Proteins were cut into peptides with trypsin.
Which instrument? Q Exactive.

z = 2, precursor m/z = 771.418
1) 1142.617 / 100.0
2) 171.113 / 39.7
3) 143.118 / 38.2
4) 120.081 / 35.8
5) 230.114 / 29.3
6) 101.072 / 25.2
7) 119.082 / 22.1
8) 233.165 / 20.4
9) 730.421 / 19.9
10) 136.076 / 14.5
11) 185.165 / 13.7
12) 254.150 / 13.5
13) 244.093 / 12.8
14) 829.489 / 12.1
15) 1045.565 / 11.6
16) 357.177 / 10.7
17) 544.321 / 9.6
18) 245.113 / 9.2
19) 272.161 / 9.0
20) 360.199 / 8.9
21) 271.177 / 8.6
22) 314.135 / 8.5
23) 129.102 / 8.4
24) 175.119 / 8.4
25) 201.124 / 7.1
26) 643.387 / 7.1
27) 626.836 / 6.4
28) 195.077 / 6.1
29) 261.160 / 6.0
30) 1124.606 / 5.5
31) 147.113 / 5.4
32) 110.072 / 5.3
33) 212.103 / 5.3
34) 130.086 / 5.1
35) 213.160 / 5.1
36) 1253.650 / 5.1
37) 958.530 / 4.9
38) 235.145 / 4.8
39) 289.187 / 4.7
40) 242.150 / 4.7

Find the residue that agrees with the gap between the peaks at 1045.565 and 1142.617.
Measured gap 97.052 versus residue mass 97.053: a match to proline (P).

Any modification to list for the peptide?
No reportable modification.

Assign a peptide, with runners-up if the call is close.
AVTQPSEVSVALGQR (high, 99%)

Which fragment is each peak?
101.072 imm(Q); 143.118 a2; 171.113 b2; 175.119 y1; 201.124 int. VT; 212.103 int. TQ-H2O; 230.114 int. TQ; 242.150 int. ALG; 254.150 b3-H2O; 272.161 b3; 314.135 int. PSE; 360.199 y3; 544.321 y5; 626.836 y12-H2O++; 643.387 y6; 730.421 y7; 829.489 y8; 958.530 y9; 1045.565 y10; 1124.606 y11-H2O; 1142.617 y11; 1253.650 y12-NH3

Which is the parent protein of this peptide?
Immmunoglobulin lambda light chain variable region (IGL, A0A0A1E4U0), residues 22 to 36.